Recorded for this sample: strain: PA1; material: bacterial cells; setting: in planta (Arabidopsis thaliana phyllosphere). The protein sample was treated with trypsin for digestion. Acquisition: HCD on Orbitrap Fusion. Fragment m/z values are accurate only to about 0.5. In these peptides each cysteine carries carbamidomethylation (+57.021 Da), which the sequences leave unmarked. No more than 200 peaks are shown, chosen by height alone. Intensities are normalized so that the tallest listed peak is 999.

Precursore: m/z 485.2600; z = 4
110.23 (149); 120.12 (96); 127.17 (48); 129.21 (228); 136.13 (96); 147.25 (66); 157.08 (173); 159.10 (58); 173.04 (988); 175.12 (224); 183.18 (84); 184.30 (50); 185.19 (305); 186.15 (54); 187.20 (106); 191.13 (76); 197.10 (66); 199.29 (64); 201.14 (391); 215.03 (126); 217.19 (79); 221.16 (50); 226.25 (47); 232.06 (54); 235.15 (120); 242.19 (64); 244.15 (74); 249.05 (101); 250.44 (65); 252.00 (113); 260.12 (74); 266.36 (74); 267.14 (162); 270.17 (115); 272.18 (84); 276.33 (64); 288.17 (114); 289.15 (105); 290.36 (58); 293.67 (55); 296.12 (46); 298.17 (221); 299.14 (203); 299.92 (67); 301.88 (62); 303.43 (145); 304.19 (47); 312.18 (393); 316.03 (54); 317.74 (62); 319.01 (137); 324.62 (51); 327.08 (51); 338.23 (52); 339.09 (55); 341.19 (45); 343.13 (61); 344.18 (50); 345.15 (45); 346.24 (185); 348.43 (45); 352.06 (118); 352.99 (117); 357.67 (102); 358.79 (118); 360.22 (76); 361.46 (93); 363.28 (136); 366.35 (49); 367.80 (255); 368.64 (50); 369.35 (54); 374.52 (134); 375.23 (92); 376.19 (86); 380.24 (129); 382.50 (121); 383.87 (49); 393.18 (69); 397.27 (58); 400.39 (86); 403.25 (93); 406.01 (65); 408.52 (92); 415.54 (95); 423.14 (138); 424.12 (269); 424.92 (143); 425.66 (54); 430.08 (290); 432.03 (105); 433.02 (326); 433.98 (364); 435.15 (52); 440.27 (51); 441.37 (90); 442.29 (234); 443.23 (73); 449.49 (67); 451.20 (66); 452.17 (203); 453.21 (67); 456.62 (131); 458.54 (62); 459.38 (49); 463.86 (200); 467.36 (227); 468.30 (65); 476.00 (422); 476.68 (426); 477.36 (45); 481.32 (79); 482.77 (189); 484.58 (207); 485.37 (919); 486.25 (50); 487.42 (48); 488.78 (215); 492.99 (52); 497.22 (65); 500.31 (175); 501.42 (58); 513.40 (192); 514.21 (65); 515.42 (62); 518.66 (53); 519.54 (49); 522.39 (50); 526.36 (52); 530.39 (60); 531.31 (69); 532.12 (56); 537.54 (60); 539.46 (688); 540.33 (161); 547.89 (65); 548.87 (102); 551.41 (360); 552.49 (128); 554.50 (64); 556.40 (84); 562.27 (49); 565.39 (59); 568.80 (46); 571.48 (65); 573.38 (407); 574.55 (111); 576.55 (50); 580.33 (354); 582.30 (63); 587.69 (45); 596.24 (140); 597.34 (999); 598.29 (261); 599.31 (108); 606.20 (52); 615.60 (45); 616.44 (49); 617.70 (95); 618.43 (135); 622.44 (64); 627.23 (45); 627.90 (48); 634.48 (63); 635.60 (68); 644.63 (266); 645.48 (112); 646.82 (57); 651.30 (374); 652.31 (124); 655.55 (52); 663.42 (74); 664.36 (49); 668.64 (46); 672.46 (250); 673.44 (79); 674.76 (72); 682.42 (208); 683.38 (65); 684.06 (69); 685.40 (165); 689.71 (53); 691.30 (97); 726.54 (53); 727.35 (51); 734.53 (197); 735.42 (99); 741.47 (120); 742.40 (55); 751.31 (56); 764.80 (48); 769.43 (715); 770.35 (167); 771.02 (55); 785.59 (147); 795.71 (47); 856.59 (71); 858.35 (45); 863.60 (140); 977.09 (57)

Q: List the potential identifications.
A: SLNHQAPLTIEHPPVER
P(correct): 99%

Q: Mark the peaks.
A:
immonium H 110.23
a(2) 173.04
y(1) 175.12
b(2) 201.14
b(3)-NH3 298.17
y(3) 403.25
b(4) 452.17
b(4) M+1 453.21
y(8)²⁺ 488.78
y(4) 500.31
y(4) M+1 501.42
y(9)²⁺ 539.46
b(5) 580.33
y(5) 597.34
y(5) M+1 598.29
y(11)²⁺ 644.63
b(6) 651.30
b(6) M+1 652.31
y(6) 734.53
y(6) M+1 735.42
y(7) 863.60

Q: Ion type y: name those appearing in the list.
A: y1, y3, y4, y5, y6, y7, y8, y9 and y11.

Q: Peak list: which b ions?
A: b2, b4, b5 and b6.

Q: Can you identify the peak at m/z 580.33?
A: Assignment for m/z 580.33: b(5), i.e. the first 5 residues (SLNHQ), charge 1+.